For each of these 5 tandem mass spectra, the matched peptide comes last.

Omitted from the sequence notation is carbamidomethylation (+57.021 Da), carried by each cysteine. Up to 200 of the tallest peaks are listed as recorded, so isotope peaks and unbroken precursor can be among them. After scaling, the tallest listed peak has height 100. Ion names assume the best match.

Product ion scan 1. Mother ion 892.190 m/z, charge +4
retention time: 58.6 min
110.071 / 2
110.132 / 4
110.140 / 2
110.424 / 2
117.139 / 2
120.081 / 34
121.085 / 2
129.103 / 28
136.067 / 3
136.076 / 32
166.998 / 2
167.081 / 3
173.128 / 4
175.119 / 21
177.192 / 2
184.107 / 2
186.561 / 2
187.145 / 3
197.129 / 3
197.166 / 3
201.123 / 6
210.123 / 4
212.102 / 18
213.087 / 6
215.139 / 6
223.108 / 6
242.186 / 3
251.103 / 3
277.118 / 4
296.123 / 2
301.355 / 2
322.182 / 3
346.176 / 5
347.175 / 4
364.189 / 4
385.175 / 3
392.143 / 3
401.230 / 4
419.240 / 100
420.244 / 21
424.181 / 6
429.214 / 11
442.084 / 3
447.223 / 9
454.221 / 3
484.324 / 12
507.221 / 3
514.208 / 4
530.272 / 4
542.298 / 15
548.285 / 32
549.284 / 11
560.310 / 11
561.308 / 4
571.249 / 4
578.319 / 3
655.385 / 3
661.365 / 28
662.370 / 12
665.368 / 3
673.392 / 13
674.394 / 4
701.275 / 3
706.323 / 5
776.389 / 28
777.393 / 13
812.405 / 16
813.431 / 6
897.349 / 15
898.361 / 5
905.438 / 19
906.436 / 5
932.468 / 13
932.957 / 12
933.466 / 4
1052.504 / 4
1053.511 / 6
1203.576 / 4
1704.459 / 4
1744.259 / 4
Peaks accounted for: 120.081 -> imm F, 121.085 -> imm F iso1, 136.076 -> imm Y, 175.119 -> y1, 184.107 -> internal NP-CO, 197.129 -> b2-CH4SO, 210.123 -> y3++, 212.102 -> internal NP, 213.087 -> internal PD, 223.108 -> internal SY-CO, 242.186 -> internal KI, 251.103 -> internal SY, 277.118 -> internal FE, 322.182 -> y2, 392.143 -> internal FED, 401.230 -> y3-H2O, 419.240 -> y3, 420.244 -> y3 iso1, 424.181 -> internal PNPD, 507.221 -> internal PDFF, 530.272 -> y4-H2O, 548.285 -> y4, 549.284 -> y4 iso1, 571.249 -> internal PNPDF, 661.365 -> y5, 662.370 -> y5 iso1, 706.323 -> y11++, 776.389 -> y6, 777.393 -> y6 iso1, 905.438 -> y7, 906.436 -> y7 iso1, 932.468 -> y15++, 1052.504 -> y8, 1053.511 -> y8 iso1
Ranking:
1. M[Oxidation]IDNPSYQGIWKPRKIPNPDFFEDLEPFR (confidence 0.90)
Elemental formula: C165H241N41O46S | Bonds covered: 10 of 28 | Protein's organism: Homo sapiens | Observed mass: 3564.731 Da | Residues the ladder does not order: M1-R14, K15-N18, P19-F21

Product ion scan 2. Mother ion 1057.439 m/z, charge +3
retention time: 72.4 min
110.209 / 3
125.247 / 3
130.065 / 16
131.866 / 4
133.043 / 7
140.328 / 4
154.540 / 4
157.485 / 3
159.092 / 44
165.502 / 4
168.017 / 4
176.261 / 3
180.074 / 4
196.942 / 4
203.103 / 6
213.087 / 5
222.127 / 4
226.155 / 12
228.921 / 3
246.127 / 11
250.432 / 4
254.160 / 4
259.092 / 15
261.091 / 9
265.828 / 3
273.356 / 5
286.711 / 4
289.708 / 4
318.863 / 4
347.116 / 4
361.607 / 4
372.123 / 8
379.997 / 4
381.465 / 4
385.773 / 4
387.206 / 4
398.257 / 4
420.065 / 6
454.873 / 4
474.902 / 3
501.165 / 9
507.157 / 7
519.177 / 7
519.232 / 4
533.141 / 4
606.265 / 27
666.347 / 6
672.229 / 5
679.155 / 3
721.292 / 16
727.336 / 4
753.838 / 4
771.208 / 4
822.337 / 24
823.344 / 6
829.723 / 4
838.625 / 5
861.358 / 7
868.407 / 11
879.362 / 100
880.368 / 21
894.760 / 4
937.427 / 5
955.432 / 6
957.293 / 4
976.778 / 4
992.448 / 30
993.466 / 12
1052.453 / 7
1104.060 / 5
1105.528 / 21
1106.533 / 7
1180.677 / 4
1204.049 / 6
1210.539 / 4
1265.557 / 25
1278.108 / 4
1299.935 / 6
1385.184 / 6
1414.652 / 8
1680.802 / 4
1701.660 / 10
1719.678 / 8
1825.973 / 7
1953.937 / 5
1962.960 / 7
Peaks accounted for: 133.043 -> imm C(cam), 159.092 -> imm W, 203.103 -> y2, 213.087 -> internal DP, 226.155 -> internal PK, 254.160 -> internal RP, 259.092 -> b2, 261.091 -> internal EM, 347.116 -> internal WC, 372.123 -> b3-H2O, 387.206 -> internal CLL, 501.165 -> b4-H2O, 507.157 -> internal MEMD, 519.177 -> b4, 519.232 -> y4, 606.265 -> y5, 666.347 -> internal PKPDLD, 721.292 -> y6, 822.337 -> y7, 823.344 -> y7 iso1, 861.358 -> y8-H2O, 879.362 -> y8, 880.368 -> y8 iso1, 992.448 -> y9, 1105.528 -> y10, 1106.533 -> y10 iso1, 1265.557 -> y11, 1701.660 -> b15-H2O, 1719.678 -> b15
Ranking:
1. EEMEMDPKPDLDSDSWCLLGTDSCRPS (confidence 0.90)
Elemental formula: C129H200N34O51S4 | Bonds covered: 12 of 26 | Protein's organism: Homo sapiens | Observed mass: 3169.295 Da | Residues the ladder does not order: M3-E4, M5-S15, C24-R25, P26-S27

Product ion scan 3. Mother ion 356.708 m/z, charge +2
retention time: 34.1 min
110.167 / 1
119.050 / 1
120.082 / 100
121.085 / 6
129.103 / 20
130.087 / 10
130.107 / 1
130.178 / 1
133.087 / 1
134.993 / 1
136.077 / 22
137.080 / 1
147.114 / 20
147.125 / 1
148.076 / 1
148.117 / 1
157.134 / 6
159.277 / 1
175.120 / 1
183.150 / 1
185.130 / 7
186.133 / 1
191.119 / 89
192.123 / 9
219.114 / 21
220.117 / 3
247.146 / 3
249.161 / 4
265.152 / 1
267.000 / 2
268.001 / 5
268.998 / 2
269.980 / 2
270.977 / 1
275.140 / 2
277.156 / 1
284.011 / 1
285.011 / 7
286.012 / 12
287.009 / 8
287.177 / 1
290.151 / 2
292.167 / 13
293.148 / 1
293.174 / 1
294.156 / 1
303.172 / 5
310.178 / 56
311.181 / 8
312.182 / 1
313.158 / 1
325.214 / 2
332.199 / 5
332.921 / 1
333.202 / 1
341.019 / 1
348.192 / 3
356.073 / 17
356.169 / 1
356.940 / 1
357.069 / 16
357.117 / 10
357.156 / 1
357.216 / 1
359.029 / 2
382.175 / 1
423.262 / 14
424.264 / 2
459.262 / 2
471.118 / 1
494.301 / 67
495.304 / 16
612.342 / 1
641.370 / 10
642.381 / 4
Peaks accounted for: 120.082 -> imm F, 121.085 -> imm F iso1, 129.103 -> y1-H2O, 130.087 -> y1-NH3, 130.107 -> y1-H2O iso1, 136.077 -> imm Y, 137.080 -> imm Y iso1, 147.114 -> y1, 148.117 -> y1 iso1, 157.134 -> internal AL-CO, 185.130 -> internal AL, 186.133 -> internal AL iso1, 191.119 -> a2, 192.123 -> a2 iso1, 219.114 -> b2, 220.117 -> b2 iso1, 249.161 -> internal LY-CO, 277.156 -> internal LY, 290.151 -> b3, 292.167 -> y2-H2O, 293.148 -> y2-NH3, 310.178 -> y2, 311.181 -> y2 iso1, 312.182 -> y2 iso2, 332.199 -> internal FAL, 333.202 -> internal FAL iso1, 348.192 -> p-NH3++, 423.262 -> y3, 424.264 -> y3 iso1, 494.301 -> y4, 495.304 -> y4 iso1, 641.370 -> y5
Ranking:
1. AFALYK (confidence 0.98)
Elemental formula: C36H53N7O8 | Bonds covered: 5 of 5 | Observed mass: 711.401 Da | Residues the ladder does not order: none

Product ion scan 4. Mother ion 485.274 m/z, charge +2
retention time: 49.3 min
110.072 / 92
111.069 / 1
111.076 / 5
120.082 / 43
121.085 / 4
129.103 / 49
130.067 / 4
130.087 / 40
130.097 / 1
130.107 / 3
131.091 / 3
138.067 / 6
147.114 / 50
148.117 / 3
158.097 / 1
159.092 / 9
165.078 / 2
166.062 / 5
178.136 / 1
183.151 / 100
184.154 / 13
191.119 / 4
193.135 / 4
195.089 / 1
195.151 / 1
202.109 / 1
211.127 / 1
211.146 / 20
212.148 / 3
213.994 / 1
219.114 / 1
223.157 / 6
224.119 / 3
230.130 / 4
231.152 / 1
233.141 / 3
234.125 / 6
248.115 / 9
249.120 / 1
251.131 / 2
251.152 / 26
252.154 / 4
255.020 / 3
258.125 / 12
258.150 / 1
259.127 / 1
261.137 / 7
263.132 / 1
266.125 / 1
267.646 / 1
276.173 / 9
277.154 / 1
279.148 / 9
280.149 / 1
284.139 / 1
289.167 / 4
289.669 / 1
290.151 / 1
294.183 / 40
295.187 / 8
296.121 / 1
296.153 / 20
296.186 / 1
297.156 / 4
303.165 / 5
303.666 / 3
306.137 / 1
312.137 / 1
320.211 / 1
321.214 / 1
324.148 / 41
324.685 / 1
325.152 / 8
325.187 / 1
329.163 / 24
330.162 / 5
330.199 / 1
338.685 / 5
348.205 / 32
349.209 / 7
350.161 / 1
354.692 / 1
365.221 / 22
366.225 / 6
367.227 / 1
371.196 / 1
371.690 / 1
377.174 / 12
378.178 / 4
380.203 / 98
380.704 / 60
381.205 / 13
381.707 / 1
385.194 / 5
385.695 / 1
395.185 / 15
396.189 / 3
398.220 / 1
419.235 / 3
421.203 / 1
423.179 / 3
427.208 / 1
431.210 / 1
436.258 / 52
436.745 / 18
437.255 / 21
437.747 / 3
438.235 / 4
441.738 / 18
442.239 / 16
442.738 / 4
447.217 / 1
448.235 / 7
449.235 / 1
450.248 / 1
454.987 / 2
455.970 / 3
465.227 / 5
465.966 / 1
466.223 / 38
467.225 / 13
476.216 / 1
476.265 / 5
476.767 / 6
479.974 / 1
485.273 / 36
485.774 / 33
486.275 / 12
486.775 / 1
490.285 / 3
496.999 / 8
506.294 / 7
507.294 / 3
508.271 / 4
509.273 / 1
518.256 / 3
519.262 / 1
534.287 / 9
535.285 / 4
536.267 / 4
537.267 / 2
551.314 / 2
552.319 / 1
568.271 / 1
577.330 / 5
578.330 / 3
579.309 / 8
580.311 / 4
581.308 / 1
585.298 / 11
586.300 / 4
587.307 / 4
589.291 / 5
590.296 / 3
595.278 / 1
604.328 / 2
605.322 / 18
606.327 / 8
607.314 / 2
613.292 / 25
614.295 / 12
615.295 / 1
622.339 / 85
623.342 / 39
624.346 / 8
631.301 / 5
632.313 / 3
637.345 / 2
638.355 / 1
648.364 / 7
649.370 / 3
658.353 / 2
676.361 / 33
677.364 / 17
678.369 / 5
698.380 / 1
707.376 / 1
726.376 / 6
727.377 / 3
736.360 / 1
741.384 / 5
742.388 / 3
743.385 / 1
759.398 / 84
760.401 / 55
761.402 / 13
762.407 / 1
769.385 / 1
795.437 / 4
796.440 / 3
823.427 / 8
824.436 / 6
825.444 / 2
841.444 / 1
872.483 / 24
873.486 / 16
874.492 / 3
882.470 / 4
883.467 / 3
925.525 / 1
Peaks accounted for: 110.072 -> imm H, 111.076 -> imm H iso1, 120.082 -> imm F, 121.085 -> imm F iso1, 129.103 -> y1-H2O, 130.087 -> y1-NH3, 131.091 -> y1-NH3 iso1, 147.114 -> y1, 148.117 -> y1 iso1, 159.092 -> imm W, 183.151 -> a2, 184.154 -> a2 iso1, 191.119 -> internal AF-CO, 193.135 -> b2-H2O, 211.146 -> b2, 212.148 -> b2 iso1, 219.114 -> internal AF, 223.157 -> internal LH-CO, 230.130 -> internal WA-CO, 251.152 -> internal LH, 252.154 -> internal LH iso1, 258.125 -> internal WA, 259.127 -> internal WA iso1, 267.646 -> b4++, 276.173 -> y2-H2O, 277.154 -> y2-NH3, 290.151 -> internal AAF, 294.183 -> y2, 295.187 -> y2 iso1, 296.153 -> internal HW-CO, 297.156 -> internal HW-CO iso1, 303.165 -> b5++, 303.666 -> b5++ iso1, 320.211 -> a3, 324.148 -> internal HW, 325.152 -> internal HW iso1, 329.163 -> internal WAA, 338.685 -> b6++, 348.205 -> b3, 349.209 -> b3 iso1, 365.221 -> y3, 366.225 -> y3 iso1, 367.227 -> y3 iso2, 371.690 -> y6-NH3++, 380.203 -> y6++, 380.704 -> y6++ iso1, 381.205 -> y6++ iso2, 381.707 -> y6++ iso3, 395.185 -> internal HWA, 396.189 -> internal HWA iso1, 419.235 -> y4-NH3, 436.258 -> y4, 436.745 -> y7++, 466.223 -> internal HWAA, 467.225 -> internal HWAA iso1, 476.265 -> p-H2O++, 476.767 -> p-H2O++ iso1, 485.273 -> p++, 485.774 -> p++ iso1, 486.275 -> p++ iso2, 486.775 -> p++ iso3, 506.294 -> a4, 507.294 -> a4 iso1, 508.271 -> internal LHWA, 509.273 -> internal LHWA iso1, 534.287 -> b4, 535.285 -> b4 iso1, 577.330 -> a5, 578.330 -> a5 iso1, 605.322 -> b5, 606.327 -> b5 iso1, 622.339 -> y5, 623.342 -> y5 iso1, 624.346 -> y5 iso2, 648.364 -> a6, 649.370 -> a6 iso1, 658.353 -> b6-H2O, 676.361 -> b6, 677.364 -> b6 iso1, 678.369 -> b6 iso2, 759.398 -> y6, 760.401 -> y6 iso1, 761.402 -> y6 iso2, 762.407 -> y6 iso3, 795.437 -> a7, 796.440 -> a7 iso1, 823.427 -> b7, 824.436 -> b7 iso1, 825.444 -> b7 iso2, 872.483 -> y7, 873.486 -> y7 iso1, 874.492 -> y7 iso2
Ranking:
1. PLHWAAFK (confidence 0.99)
Elemental formula: C49H68N12O9 | Bonds covered: 7 of 7 | Protein's organism: Homo sapiens | Observed mass: 968.533 Da | Residues the ladder does not order: none

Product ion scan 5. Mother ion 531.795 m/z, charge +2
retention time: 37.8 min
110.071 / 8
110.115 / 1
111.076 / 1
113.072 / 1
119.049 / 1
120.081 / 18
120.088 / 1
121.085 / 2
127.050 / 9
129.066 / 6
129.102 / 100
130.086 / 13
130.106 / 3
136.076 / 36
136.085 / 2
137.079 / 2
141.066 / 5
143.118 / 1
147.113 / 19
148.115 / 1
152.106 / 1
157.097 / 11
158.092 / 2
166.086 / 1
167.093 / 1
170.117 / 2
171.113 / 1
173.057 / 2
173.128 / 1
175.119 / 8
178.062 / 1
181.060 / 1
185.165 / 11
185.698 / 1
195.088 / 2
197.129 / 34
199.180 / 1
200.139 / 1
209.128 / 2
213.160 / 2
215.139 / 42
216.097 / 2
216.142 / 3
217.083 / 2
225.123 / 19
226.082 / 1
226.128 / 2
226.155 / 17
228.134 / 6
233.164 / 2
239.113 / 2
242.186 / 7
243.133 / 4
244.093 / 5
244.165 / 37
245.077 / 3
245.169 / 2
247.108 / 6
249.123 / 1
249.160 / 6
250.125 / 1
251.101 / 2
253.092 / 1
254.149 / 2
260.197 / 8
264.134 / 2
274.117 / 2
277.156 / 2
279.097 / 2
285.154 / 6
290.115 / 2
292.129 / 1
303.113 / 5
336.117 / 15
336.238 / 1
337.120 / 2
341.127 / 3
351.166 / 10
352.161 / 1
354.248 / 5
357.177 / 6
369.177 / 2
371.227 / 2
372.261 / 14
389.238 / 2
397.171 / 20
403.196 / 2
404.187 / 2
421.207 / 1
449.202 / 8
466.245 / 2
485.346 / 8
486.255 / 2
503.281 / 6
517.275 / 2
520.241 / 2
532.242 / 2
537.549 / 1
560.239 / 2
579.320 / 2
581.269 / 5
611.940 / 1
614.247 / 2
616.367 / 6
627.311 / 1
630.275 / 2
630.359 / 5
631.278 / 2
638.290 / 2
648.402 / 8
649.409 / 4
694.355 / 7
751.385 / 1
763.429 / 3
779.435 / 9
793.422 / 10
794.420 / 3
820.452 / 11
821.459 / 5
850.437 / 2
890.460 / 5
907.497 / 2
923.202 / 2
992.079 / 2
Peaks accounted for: 129.102 -> y1-H2O, 130.086 -> y1-NH3, 130.106 -> y1-H2O iso1, 136.076 -> imm Y, 137.079 -> imm Y iso1, 147.113 -> y1, 148.115 -> y1 iso1, 215.139 -> a2, 216.142 -> a2 iso1, 225.123 -> b2-H2O, 226.128 -> b2-H2O iso1, 226.155 -> y2-H2O, 243.133 -> b2, 244.165 -> y2, 245.169 -> y2 iso1, 336.117 -> internal GDY, 337.120 -> internal GDY iso1, 354.248 -> y3-H2O, 372.261 -> y3, 397.171 -> b4-H2O, 449.202 -> internal LGDY, 485.346 -> y4, 560.239 -> b5-H2O, 648.402 -> y5, 649.409 -> y5 iso1, 763.429 -> y6, 820.452 -> y7, 821.459 -> y7 iso1
Ranking:
1. ELGDYLKPK (confidence 0.99)
Elemental formula: C49H79N11O15 | Bonds covered: 7 of 8 | Protein's organism: Homo sapiens | Observed mass: 1061.575 Da | Residues the ladder does not order: E1-L2

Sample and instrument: Sample from Homo sapiens. The data were collected using HCD fragmentation.